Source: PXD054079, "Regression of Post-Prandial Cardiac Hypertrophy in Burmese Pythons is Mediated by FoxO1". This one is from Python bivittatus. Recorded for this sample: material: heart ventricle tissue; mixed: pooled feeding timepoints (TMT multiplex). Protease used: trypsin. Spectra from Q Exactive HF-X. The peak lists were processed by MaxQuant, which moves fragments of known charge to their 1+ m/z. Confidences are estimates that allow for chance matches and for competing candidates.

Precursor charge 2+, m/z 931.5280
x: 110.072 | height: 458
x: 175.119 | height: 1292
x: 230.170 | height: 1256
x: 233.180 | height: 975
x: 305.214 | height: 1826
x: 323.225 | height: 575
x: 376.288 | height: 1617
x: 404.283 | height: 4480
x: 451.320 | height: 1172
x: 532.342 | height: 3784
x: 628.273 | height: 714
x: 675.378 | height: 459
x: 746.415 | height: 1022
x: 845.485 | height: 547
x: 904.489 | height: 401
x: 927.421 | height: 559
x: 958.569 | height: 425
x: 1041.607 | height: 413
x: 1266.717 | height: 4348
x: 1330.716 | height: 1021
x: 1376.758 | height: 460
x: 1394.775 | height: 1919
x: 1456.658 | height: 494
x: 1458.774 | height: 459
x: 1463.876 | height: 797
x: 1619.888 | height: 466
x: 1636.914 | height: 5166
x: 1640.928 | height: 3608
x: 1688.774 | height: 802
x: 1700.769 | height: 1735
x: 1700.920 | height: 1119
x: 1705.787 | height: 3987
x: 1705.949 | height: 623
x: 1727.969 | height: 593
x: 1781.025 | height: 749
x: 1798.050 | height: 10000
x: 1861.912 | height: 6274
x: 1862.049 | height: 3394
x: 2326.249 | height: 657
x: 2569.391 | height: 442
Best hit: (tmtpro)-VQPQM(ox)LVAGATSIAR (90%); else (tmtpro)-VQP(ox)QMLVAGATSIAR (10%)
Mods: a TMTpro tag on the N-terminus and oxidation on M5
Theoretical neutral mass: 1861.0416 Da
Precursor mass error: -0.1 ppm
Share of listed intensity explained: 39%
Protein: Vinculin (VCL, A0A9F2N7E9)
Residues: 744-758
Species: Python bivittatus
Labelled peaks (best match):
mz,ion
404.28,b1
1266.72,y13-CH4SO
532.34,b2
1862.05,precursor
1394.78,y14-CH4SO
305.21,tag ion
376.29,a1
175.12,y1
746.42,y8
1330.72,y13
845.49,y9
675.38,y7
1458.77,y14
958.57,y10
1041.61,y11-CH4SO
904.49,b5